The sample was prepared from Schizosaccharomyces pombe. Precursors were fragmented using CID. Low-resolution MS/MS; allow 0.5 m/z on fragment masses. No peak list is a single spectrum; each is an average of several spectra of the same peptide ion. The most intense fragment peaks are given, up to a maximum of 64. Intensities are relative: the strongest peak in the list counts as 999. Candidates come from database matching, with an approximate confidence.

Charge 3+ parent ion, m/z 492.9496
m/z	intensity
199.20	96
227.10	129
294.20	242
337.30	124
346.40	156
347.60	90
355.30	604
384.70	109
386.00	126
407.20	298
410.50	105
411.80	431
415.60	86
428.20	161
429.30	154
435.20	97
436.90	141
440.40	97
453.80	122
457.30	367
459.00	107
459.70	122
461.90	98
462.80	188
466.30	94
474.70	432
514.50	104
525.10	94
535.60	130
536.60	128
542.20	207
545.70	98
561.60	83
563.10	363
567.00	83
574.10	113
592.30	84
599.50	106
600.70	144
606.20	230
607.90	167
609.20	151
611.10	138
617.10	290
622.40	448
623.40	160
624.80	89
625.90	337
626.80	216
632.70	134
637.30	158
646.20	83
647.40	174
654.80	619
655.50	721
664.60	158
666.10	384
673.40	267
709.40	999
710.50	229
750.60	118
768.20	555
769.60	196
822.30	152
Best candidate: LLDSLLISSQIM(ox)K, 99%
Monoisotopic mass: 1475.8269 Da
Intensity explained: 39%
Protein's organism: Schizosaccharomyces pombe
Ions assigned:
199.20: a2
227.10: b2
294.20: y2
355.30: y6 2+
384.70: b7 2+
407.20: y3
411.80: y7 2+
525.10: y9 2+
592.30: b11 2+
622.40: y5
623.40: y5 13C
625.90: y11 2+
655.50: b6
666.10: b12 2+
709.40: y6
710.50: y6 13C